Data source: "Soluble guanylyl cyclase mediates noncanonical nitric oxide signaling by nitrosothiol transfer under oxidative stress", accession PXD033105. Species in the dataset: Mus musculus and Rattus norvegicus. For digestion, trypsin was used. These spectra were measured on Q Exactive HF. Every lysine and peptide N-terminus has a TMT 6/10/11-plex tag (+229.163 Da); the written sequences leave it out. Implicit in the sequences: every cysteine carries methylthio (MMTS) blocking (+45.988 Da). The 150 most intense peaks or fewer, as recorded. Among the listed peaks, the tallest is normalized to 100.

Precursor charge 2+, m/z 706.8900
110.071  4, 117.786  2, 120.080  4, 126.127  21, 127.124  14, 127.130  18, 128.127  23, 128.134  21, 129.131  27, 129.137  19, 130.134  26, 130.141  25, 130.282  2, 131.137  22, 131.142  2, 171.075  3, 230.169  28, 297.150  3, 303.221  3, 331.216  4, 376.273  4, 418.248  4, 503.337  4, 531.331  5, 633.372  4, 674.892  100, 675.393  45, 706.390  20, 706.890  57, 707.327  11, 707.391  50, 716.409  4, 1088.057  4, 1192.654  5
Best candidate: TSLGQSM[Oxidation]SK - 0.99
Modifications: oxidation on M7
Theoretical neutral mass: 1411.7747 Da
Matched intensity: 90%
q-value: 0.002
Species: Rattus norvegicus
Precursor neutral mass: 1411.765 Da
Assigned peaks: 376.273 = y1; 331.216 = b1; 418.248 = b2; 531.331 = b3; 716.409 = b5; 633.372 = y4-CH4SO; 303.221 = a1; 503.337 = a3; 674.892 = parent-CH4SO++; 706.890 = parent++; 230.169 = intact tag; 126.127 = tag reporter; 127.124 = tag reporter; 127.130 = tag reporter; 128.127 = tag reporter; 128.134 = tag reporter; 129.131 = tag reporter; 129.137 = tag reporter; 130.134 = tag reporter; 130.141 = tag reporter; 131.137 = tag reporter; 131.142 = tag reporter; 675.393 = parent-CH4SO++ isotope; 707.391 = parent++ isotope